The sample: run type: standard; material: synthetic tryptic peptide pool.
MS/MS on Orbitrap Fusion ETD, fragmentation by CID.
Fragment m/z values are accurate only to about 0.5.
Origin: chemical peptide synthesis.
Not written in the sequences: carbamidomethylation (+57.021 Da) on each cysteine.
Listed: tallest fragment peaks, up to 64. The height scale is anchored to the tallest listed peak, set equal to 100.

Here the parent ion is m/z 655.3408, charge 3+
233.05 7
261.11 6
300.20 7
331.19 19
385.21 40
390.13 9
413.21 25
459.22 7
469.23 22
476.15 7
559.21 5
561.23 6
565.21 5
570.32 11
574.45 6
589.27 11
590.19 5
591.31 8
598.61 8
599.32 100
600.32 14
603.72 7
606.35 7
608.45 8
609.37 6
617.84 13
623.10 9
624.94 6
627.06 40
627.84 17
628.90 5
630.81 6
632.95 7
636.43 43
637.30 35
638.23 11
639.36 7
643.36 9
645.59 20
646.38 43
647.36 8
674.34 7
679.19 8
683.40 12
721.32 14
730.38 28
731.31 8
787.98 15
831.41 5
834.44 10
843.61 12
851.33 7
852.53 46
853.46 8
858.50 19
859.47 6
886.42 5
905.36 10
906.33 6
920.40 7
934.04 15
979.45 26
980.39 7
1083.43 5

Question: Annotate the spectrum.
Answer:
599.32 → y5
300.20 → y5++
730.38 → y6
858.50 → y7
643.36 → y11++
787.98 → y13++
852.53 → y14++
934.04 → y15++
623.10 → y15+++
261.11 → b2
390.13 → b3
679.19 → b5
617.84 → b10++
683.40 → b11++
570.32 → y10-H2O++
843.61 → y14-H2O++
233.05 → a2
600.32 → y5 isotope
731.31 → y6 isotope
859.47 → y7 isotope

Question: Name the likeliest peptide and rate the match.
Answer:
* PYECEKVSIQMPTIIR	0.99

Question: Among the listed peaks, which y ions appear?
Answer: y5, y6, y7, y11, y13, y14 and y15.

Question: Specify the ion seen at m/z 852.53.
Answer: Assignment for m/z 852.53: y14++, i.e. the last 14 residues (ECEKVSIQMPTIIR), charge 2+.

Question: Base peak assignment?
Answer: The annotation at m/z 599.32 is y5, which stands for the last 5 residues (PTIIR), charge 1+.